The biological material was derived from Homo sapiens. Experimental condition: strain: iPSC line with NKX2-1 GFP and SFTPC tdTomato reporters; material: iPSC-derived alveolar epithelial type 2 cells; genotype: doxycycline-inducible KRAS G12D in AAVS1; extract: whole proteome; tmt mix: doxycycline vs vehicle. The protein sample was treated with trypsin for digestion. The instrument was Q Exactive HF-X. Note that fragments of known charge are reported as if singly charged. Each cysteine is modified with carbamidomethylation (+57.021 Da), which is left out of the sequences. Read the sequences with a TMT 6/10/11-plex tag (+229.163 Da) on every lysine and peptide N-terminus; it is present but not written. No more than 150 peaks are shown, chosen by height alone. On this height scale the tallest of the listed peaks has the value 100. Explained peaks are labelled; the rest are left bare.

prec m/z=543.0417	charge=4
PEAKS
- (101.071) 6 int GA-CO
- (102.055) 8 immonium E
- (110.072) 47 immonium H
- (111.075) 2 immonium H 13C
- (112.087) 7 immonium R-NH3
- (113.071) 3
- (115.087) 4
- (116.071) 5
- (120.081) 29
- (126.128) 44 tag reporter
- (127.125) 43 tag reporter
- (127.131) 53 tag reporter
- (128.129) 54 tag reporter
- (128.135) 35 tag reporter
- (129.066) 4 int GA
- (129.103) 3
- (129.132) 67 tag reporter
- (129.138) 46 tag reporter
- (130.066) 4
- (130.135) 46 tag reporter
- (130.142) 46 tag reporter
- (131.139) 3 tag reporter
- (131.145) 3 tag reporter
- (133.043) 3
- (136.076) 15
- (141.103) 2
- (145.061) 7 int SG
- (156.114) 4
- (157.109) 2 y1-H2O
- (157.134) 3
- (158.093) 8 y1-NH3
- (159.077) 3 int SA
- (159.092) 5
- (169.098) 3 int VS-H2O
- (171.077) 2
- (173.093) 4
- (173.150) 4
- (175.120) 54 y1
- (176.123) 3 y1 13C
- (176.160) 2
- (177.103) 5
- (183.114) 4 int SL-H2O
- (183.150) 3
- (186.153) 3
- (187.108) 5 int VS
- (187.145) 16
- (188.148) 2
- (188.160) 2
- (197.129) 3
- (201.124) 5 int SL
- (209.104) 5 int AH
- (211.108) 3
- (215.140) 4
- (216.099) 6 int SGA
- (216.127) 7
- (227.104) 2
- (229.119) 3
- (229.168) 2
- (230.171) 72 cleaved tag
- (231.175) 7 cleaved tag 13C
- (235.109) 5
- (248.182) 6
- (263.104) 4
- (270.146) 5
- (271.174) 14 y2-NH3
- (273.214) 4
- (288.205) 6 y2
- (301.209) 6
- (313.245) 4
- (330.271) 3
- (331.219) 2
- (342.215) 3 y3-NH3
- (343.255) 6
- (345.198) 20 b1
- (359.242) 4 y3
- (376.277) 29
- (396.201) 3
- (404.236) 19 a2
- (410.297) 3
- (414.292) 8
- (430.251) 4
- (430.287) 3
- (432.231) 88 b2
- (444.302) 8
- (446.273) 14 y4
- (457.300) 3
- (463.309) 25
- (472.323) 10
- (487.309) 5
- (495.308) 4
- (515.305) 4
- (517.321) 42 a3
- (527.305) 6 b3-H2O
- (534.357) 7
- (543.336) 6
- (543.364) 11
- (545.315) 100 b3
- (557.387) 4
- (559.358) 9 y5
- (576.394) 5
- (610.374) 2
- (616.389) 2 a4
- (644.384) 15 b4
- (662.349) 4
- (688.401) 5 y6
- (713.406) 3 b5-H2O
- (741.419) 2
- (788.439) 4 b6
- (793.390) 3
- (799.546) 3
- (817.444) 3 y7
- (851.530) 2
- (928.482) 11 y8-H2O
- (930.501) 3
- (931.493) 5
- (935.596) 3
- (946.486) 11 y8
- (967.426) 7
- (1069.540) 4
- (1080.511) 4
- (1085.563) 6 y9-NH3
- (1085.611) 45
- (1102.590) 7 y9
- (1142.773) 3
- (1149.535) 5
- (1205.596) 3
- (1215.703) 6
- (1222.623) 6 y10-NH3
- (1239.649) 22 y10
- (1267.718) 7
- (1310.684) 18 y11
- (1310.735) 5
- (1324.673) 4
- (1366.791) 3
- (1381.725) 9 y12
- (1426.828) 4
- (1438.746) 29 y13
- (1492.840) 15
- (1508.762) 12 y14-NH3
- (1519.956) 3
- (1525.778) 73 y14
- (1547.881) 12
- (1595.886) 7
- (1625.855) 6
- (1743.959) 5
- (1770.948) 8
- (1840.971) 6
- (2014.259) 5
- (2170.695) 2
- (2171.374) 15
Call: DSLVSGAAHREEELSALR, probability 99%
Molecular formula: C88[13C]4H154N27[15N]O32
Error: -0.5 ppm
Explained intensity: 70%
Bond coverage: 17 of 17
Protein match: Huntingtin-interacting protein 1 (HIP1, O00291)
Protein positions: 578-595
Precursor neutral mass: 2168.138 Da
Order taken from the database: none